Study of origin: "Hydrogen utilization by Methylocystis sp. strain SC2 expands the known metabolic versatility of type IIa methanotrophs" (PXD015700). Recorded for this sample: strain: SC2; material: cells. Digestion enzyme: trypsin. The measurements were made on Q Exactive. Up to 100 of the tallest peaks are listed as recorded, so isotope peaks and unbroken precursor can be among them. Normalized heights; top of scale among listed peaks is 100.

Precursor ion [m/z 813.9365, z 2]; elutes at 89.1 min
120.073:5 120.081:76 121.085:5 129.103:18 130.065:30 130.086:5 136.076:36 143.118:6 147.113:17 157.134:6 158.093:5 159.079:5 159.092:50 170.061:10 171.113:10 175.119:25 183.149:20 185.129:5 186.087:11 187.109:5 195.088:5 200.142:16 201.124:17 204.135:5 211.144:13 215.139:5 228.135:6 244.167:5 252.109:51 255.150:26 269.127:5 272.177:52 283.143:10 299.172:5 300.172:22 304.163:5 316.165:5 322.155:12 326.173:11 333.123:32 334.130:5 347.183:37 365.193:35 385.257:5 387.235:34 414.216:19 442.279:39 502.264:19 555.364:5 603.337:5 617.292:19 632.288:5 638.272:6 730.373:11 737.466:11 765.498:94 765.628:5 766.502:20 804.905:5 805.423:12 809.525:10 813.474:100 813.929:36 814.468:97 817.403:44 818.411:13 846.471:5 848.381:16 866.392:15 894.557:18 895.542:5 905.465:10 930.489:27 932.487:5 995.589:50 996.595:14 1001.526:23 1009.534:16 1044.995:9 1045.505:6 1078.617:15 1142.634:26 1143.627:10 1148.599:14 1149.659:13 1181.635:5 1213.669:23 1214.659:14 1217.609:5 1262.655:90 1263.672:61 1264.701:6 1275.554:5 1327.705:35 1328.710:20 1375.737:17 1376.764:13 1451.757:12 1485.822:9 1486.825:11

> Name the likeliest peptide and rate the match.
WLNAM(+15.99)TEPLLGPIR, near certain

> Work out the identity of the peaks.
175.119: y1 +R; 385.257: y3 +PI; 442.279: y4 +G; 555.364: y5 +L; 765.498: y7 +PL; 894.557: y8 +E; 995.589: y9 +T; 1142.634: y10 +M(+15.99); 1213.669: y11 +A; 1327.705: y12 +N; 300.172: b2 +WL; 414.216: b3 +N; 632.288: b5 +AM(+15.99); 158.093: y1-NH3; 1149.659: y11-CH4SO; 272.177: a2; 805.423: parent-NH3++; 299.172: internal LNA; 333.123: internal NAM(+15.99); 159.092: imm. W; 334.130: internal NAM(+15.99) isotope; 766.502: y7 isotope; 996.595: y9 isotope; 1143.627: y10 isotope; 1328.710: y12 isotope

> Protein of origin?
YggT family protein (EHO51_06310, A0A3G8M5D8, Methylocystis rosea), residues 48 to 61.

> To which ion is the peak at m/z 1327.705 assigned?
m/z 1327.705 corresponds to y12, i.e. the last 12 residues (NAMTEPLLGPIR), charge 1+.

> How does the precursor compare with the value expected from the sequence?
Taking 813.9373 as the calculated m/z, the error equals -0.9 ppm.